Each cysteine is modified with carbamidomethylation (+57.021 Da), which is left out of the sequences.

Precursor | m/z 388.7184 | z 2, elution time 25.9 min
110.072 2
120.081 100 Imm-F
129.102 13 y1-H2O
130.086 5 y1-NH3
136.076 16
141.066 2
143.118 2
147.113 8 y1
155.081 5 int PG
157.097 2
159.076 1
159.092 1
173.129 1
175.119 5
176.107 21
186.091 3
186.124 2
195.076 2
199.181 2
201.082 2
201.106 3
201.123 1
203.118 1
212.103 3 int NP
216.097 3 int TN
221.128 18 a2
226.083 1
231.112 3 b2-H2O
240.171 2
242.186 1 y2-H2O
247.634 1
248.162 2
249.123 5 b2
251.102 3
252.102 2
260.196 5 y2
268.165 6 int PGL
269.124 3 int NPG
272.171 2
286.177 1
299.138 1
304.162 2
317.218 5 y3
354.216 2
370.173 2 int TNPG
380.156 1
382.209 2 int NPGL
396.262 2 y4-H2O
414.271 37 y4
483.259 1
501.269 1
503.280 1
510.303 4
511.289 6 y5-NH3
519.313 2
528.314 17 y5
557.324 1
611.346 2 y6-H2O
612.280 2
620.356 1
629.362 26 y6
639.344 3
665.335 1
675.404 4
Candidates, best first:
1) FTNPGLK (0.99)
Formula: C36H57N9O10 | Theoretical neutral mass: 775.4228 Da | Error: -0.8 ppm | Matched intensity: 71% | Backbone bonds with an ion: 6 of 6 | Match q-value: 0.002 | Neutral mass: 775.422 Da | Residues the ladder does not order: none

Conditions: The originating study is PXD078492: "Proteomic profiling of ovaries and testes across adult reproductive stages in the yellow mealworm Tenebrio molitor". Source species: Tenebrio molitor. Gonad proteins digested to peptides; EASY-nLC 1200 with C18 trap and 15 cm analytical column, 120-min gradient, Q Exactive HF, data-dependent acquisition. Recorded for this sample: material: ovary; time: 1 days post-eclosion. Peptides were produced with trypsin as the protease. Run on Q Exactive HF, fragmented with HCD.